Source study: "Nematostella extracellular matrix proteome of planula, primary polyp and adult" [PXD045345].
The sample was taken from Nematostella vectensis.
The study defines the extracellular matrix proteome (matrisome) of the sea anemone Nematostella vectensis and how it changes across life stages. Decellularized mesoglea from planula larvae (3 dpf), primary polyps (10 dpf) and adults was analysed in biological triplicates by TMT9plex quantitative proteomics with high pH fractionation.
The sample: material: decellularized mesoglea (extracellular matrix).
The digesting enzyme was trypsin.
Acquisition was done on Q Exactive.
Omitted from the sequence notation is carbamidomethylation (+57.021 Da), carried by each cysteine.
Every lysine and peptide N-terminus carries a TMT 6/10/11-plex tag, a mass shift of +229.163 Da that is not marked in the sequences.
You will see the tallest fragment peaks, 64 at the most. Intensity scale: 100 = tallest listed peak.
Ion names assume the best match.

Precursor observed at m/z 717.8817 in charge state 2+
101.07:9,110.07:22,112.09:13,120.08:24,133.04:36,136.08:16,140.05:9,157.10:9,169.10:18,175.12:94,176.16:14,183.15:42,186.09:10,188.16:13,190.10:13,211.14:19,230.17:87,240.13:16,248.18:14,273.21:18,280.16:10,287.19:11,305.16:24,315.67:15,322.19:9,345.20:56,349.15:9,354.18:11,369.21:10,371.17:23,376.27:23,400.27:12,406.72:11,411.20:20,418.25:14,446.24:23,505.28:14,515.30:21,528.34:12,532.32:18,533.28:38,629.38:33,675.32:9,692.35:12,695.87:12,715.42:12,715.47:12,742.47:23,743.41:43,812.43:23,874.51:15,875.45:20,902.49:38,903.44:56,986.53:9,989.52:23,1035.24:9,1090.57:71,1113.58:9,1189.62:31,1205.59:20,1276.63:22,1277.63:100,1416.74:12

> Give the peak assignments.
175.12 = y(1) +R | 322.19 = y(2) +F | 532.32 = y(4) +PI | 692.35 = y(5) +C | 902.49 = y(7) +PL | 989.52 = y(8) +S | 1090.57 = y(9) +T | 345.20 = b(1) +D | 446.24 = b(2) +T | 533.28 = b(3) +S | 743.41 = b(5) +PL | 903.44 = b(6) +C | 1113.58 = b(8) +PI | 305.16 = y(2)-NH3 | 515.30 = y(4)-NH3 | 675.32 = y(5)-NH3 | 418.25 = a(2) | 505.28 = a(3) | 715.42 = a(5) | 875.45 = a(6) | 371.17 = PLC internal | 112.09 = Imm-R-NH3 | 120.08 = Imm-F | 133.04 = Imm-C(cam) | 230.17 = tag ion

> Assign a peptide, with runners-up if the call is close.
- DTSPLCPIFR, 0.99

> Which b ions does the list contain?
b1, b2, b3, b5, b6 and b8.

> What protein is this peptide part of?
P2X purinoceptor 7 (NEMVEDRAFT_v1g104653, A7S4Q4), residues 230 to 239.